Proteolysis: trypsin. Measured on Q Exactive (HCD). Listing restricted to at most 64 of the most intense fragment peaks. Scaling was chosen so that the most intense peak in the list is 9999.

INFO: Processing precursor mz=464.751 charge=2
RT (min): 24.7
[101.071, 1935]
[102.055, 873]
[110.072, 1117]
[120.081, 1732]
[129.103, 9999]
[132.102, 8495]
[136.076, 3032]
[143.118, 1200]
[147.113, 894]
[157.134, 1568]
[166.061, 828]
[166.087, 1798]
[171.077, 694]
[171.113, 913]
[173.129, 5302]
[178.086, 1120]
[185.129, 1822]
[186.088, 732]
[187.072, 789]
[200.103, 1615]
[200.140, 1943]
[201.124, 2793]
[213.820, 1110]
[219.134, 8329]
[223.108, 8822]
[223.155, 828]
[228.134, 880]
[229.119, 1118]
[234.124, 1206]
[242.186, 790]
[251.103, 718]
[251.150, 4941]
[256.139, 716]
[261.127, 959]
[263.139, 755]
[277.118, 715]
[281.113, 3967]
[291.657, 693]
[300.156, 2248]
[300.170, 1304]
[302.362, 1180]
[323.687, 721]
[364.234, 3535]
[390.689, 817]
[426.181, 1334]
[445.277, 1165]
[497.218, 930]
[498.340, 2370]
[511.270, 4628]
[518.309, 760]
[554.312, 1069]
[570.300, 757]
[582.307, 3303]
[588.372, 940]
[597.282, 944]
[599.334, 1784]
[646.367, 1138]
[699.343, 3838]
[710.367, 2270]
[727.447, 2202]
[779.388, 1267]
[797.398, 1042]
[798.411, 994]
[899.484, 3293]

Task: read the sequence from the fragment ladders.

The precursor is at m/z 464.751, its charge is 2+, and its neutral mass is 927.487 Da.

For the b series, read from the N-terminus and start from a proton (1.007):
b2 251.150: +250.143 = possibly H + L/I
b3 364.234: +113.084 = L/I
b4 511.270: +147.036 = M(+15.99)
b5 582.307: +71.037 = A
b6 710.367: +128.060 = Q
b7 797.398: +87.031 = S
MH+ - H2O - last b ion: 113.09 = L/I

The steps fix <gap 250.143>LM[+15.9949]AQSL, where a mass stands for residues that they leave open. Read L as L or I.

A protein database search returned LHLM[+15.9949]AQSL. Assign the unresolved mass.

The gap of 250.143 is LH, calculated 250.143.
The whole peptide comes to 927.485 Da, against 927.487 measured.

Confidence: very strong
Peaks accounted for:
y1 +L: 132.102
y2 +S: 219.134
b2 +LH: 251.150
b3 +L: 364.234
b4 +M[+15.9949]: 511.270
b4^2: 256.139
b5 +A: 582.307
b5^2: 291.657
b6 +Q: 710.367
b7 +S: 797.398
y2-H2O: 201.124
b5-CH4SO: 518.309
b6-CH4SO: 646.367
b7-H2O: 779.388
b7-NH3^2: 390.689
a2: 223.155
a5: 554.312
imm. Q: 101.071
imm. H: 110.072